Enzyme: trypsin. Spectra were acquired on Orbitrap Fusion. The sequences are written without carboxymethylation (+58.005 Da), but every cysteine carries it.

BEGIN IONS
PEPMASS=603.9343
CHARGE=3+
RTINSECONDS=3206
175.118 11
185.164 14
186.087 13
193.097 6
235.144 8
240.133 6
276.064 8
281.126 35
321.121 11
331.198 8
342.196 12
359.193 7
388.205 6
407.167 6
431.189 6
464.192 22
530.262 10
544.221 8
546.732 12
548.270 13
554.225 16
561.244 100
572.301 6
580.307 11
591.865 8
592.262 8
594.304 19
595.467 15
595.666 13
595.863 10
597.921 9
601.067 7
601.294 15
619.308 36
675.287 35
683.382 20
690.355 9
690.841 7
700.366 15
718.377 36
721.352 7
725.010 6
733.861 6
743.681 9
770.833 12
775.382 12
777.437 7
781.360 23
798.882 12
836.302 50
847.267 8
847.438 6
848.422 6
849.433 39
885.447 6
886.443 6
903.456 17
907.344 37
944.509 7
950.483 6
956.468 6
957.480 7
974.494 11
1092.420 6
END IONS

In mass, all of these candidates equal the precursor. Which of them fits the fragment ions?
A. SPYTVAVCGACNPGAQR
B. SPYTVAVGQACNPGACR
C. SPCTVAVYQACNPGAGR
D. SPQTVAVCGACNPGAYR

Chosen: B (SPYTVAVGQACNPGACR). The b and y ion matches total 5 for A, 14 for B, 1 for C and 2 for D.

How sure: 99%
Ion assignments:
175.118 y1
186.087 internal-GQ
276.064 internal-CN
281.126 y5(2+)
407.167 y3
431.189 b4-18
464.192 y4
530.262 b5-18
544.221 y5-17
548.270 b5
561.244 y5
601.294 b6-18
619.308 b6
675.287 y6
700.366 b7-18
718.377 b7
836.302 y7
885.447 b9-18
886.443 b9-18 M+1
903.456 b9
907.344 y8
974.494 b10
1092.420 y10